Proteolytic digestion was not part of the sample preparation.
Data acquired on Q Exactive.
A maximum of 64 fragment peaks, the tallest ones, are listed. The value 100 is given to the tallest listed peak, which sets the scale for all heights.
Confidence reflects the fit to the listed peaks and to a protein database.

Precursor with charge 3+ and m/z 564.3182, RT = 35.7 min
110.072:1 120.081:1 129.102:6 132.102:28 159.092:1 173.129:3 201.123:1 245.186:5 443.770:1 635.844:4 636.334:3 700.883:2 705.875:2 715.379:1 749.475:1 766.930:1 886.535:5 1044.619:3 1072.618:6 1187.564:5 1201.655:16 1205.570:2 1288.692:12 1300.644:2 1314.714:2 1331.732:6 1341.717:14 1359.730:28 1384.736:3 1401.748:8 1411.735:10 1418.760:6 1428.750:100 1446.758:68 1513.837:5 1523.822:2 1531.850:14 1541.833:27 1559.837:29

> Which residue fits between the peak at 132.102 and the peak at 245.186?
With a residue mass of 113.084, leucine or isoleucine (L/I) matches the gap of 113.084.

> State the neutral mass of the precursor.
M = (m/z − 1.00728) × 3 = 1689.933 Da.

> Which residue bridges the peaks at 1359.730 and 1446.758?
Observed difference: 87.028. Matching residue: serine (S). Residue mass: 87.032.

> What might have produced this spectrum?
KITHRIHWESASLL
Probability correct: 99%

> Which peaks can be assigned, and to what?
ion	m/z
immonium H	110.072
y1	132.102
immonium W	159.092
int(SL-CO)	173.129
int(SL)	201.123
y2	245.186
b7++	443.770
b10-H2O++	635.844
b10-NH3++	636.334
b12-NH3++	715.379
b6	749.475
b7	886.535
a8	1044.619
b8	1072.618
b9	1201.655
b10	1288.692
a11	1331.732
b11-H2O	1341.717
b11	1359.730
a12	1418.760
b12-H2O	1428.750
b12	1446.758
a13	1531.850
b13-H2O	1541.833
b13	1559.837

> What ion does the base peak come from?
The peak at m/z 1428.750 comes from b12-H2O, that is, the first 12 residues (KITHRIHWESAS), charge 1+ after loss of water.